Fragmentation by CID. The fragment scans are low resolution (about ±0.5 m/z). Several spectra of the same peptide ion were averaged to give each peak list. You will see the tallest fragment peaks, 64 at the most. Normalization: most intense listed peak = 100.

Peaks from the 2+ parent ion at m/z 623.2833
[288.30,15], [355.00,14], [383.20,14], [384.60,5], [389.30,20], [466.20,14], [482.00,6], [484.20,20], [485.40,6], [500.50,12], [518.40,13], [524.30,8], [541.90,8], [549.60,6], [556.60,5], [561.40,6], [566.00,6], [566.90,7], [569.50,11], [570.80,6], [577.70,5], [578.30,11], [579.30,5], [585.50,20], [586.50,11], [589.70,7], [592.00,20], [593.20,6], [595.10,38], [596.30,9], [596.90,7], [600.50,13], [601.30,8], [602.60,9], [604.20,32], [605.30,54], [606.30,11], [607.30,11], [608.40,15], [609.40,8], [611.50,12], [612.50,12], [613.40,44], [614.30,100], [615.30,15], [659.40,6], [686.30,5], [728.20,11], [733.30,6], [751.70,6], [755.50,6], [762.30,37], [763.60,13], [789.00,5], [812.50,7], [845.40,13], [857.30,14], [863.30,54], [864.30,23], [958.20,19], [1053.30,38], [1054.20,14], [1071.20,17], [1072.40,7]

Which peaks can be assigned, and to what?
288.30 [y2 +IR] | 389.30 [y3 +T] | 518.40 [y4 +E] | 762.30 [y6 +ED] | 863.30 [y7 +T] | 482.00 [y8++ +V] | 383.20 [b4] | 484.20 [b5 +T] | 613.40 [b6 +E] | 728.20 [b7 +D] | 857.30 [b8 +E] | 958.20 [b9 +T] | 845.40 [y7-H2O] | 466.20 [b5-H2O] | 595.10 [b6-H2O] | 1053.30 [b10-H2O] | 614.30 [p-H2O++] | 485.40 [b5 M+1] | 864.30 [y7 M+1] | 1054.20 [b10-H2O M+1]

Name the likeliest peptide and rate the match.
* Q(-17.03)GDVTEDETIR (99%)

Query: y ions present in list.
y2, y3, y4, y6, y7 and y8.